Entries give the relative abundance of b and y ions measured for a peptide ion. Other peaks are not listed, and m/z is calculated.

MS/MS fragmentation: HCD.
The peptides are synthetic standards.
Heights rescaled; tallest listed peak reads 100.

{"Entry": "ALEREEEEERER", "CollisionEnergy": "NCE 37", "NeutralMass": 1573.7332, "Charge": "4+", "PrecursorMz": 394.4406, "productMz": [175.12, 185.13, 230.63, 295.16, 304.16, 359.68, 421.20, 424.20, 429.20, 460.26, 464.21, 467.55, 488.72, 501.91, 553.24, 558.25, 589.31], "relInt": [50, 8, 29, 100, 32, 25, 29, 24, 2, 3, 64, 1, 20, 51, 38, 4, 2], "assignment": ["y1", "b2", "y3(2+)", "y4(2+)", "y2", "y5(2+)", "y9(3+)", "y6(2+)", "b7(2+)", "y3", "y10(3+)", "b11(3+)", "y7(2+)", "y11(3+)", "y8(2+)", "b9(2+)", "y4"]}

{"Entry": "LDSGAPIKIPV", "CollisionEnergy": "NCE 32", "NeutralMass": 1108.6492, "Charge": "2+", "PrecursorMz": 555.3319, "productMz": [215.14, 229.12, 316.15, 328.22, 333.73, 373.17, 444.21, 456.32, 541.26, 654.35, 666.45, 782.44, 794.51, 881.55, 895.52, 996.57], "relInt": [100, 21, 3, 5, 12, 2, 9, 4, 4, 6, 18, 12, 1, 5, 29, 4], "assignment": ["y2", "b2", "b3", "y3", "y6(2+)", "b4", "b5", "y4", "b6", "b7", "y6", "b8", "y8", "y9", "b9", "y10"]}

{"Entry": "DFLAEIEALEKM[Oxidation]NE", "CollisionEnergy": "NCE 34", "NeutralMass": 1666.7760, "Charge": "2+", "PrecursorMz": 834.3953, "productMz": [148.06, 262.10, 263.10, 376.19, 409.14, 447.22, 537.23, 576.27, 666.28, 689.35, 703.35, 779.36, 818.39, 850.40, 889.43, 979.44, 1002.51, 1092.52, 1221.57, 1292.60], "relInt": [4, 8, 100, 71, 13, 31, 31, 31, 17, 7, 3, 12, 4, 13, 6, 12, 1, 7, 5, 5], "assignment": ["y1", "y2", "b2", "b3", "y3", "b4", "y4", "b5", "y5", "b6", "y12(2+)", "y6", "b7", "y7", "b8", "y8", "b9", "y9", "y10", "y11"]}

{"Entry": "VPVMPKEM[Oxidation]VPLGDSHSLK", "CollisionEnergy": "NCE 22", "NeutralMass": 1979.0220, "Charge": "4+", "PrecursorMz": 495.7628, "productMz": [197.13, 286.16, 464.74, 477.26, 514.27, 518.60, 562.28, 595.31, 627.66, 705.36, 743.37, 777.40, 856.45, 928.46, 953.51], "relInt": [9, 9, 9, 38, 19, 6, 3, 25, 100, 6, 12, 6, 3, 9, 9], "assignment": ["b2", "y5(2+)", "b8(2+)", "y9(2+)", "b9(2+)", "y14(3+)", "y15(3+)", "y16(3+)", "y17(3+)", "b13(2+)", "y7", "y14(2+)", "y8", "b8", "y9"]}

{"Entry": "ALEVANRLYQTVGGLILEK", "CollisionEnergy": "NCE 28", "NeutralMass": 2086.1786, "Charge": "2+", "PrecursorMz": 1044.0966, "productMz": [147.11, 185.13, 276.16, 314.17, 389.24, 502.32, 630.34, 672.43, 679.88, 708.39, 729.45, 736.90, 754.42, 793.44, 802.46, 828.52, 837.98, 849.98, 867.50, 887.51, 929.57, 1030.57, 1057.63, 1158.63, 1220.69, 1259.67, 1358.74, 1415.76, 1472.79, 1585.87, 1698.95], "relInt": [41, 8, 50, 6, 100, 59, 29, 10, 29, 27, 89, 97, 23, 53, 8, 24, 9, 33, 22, 38, 24, 38, 9, 32, 19, 23, 86, 11, 35, 22, 27], "assignment": ["y1", "b2", "y2", "b3", "y3", "y4", "b11(2+)", "y6", "b12(2+)", "b13(2+)", "y7", "b14(2+)", "b7", "b15(2+)", "y14(2+)", "y8", "y15(2+)", "b16(2+)", "b8", "y16(2+)", "y9", "b9", "y10", "b10", "y11", "b11", "b12", "b13", "b14", "b15", "b16"]}

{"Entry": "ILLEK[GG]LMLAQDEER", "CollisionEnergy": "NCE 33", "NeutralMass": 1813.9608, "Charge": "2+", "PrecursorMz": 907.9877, "productMz": [175.12, 227.18, 304.16, 340.26, 433.20, 469.30, 548.23, 673.84, 676.29, 711.44, 738.36, 747.33, 794.90, 824.52, 851.45, 860.41, 955.56, 991.45, 1104.54, 1346.67, 1475.72, 1588.80], "relInt": [12, 48, 9, 10, 14, 8, 13, 8, 25, 15, 5, 69, 5, 7, 5, 59, 8, 100, 80, 26, 21, 12], "assignment": ["y1", "b2", "y2", "b3", "y3", "b4", "y4", "y10(2+)", "y5", "b5", "y11(2+)", "y6", "y12(2+)", "b6", "y13(2+)", "y7", "b7", "y8", "y9", "y10", "y11", "y12"]}

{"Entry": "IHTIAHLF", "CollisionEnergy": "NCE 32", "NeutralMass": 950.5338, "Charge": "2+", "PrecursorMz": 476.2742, "productMz": [166.09, 251.15, 279.17, 337.19, 352.20, 393.73, 416.23, 419.73, 465.28, 487.27, 536.32, 600.35, 673.38, 701.40, 838.46], "relInt": [20, 100, 25, 59, 16, 8, 25, 44, 5, 13, 65, 9, 26, 36, 5], "assignment": ["y1", "b2", "y2", "b6(2+)", "b3", "b7(2+)", "y3", "y7(2+)", "b4", "y4", "b5", "y5", "b6", "y6", "y7"]}